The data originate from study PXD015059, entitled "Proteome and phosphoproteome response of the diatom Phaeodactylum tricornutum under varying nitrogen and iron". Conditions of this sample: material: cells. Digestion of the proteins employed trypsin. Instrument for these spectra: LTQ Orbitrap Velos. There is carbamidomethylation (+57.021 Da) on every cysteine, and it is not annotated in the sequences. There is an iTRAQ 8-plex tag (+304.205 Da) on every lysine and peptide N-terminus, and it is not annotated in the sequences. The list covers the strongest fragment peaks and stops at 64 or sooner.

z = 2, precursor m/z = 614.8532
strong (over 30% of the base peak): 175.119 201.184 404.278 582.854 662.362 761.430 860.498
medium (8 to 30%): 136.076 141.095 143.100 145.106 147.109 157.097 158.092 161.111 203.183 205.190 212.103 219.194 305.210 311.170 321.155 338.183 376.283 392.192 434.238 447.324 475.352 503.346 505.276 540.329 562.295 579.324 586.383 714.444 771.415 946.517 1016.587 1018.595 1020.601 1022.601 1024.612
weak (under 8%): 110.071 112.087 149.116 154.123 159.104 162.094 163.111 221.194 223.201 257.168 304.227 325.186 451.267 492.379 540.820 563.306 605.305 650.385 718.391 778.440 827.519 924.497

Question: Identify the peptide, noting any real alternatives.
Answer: VVM[Oxidation]QLYR, probability 0.99

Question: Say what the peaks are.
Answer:
- 112.09: immonium R-NH3
- 136.08: immonium Y
- 158.09: y1-NH3
- 175.12: y1
- 305.21: intact tag
- 321.16: y2-NH3
- 338.18: y2
- 376.28: a1
- 404.28: b1
- 434.24: y3-NH3
- 451.27: y3
- 475.35: a2
- 503.35: b2
- 562.30: y4-NH3
- 579.32: y4
- 582.85: prec-CH4SO^2
- 586.38: b3-CH4SO
- 650.39: b3
- 662.36: y5-CH4SO
- 714.44: b4-CH4SO
- 761.43: y6-CH4SO
- 778.44: b4